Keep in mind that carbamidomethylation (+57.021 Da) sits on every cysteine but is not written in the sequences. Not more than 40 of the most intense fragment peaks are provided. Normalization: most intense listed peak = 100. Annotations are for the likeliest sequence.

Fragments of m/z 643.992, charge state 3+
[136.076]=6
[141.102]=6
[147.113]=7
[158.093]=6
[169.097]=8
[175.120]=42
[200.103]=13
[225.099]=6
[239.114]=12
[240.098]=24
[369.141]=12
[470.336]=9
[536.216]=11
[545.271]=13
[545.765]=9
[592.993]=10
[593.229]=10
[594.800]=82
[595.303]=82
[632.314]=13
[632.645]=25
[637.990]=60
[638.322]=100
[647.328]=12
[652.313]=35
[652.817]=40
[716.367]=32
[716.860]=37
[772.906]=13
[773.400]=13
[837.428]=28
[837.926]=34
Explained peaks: 175.120 [y1], 647.328 [y6], 545.271 [y10++], 594.800 [y11++], 652.313 [y12++], 716.367 [y13++], 772.906 [y14++], 837.428 [y15++], 158.093 [y1-NH3], 239.114 [b2-H2O], 240.098 [b2-NH3], 369.141 [b3-NH3], 637.990 [prec-H2O+++], 638.322 [prec-NH3+++], 595.303 [y11++ iso1], 652.817 [y12++ iso1], 837.926 [y15++ iso1]
Proposed peptide: QQELKDVGNRDQMAAAR (0.99)
PTMs: none; Theoretical neutral mass: 1928.9487 Da; Explained intensity: 77%; Backbone bonds with an ion: 8 of 16; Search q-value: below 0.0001; Precursor neutral mass: 1928.954 Da

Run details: The sample was prepared from Mus musculus. Recorded for this sample: strain: GAN-KP gastric cancer cells; material: extracellular vesicles from conditioned medium. The protease used was trypsin. The instrument was Q Exactive.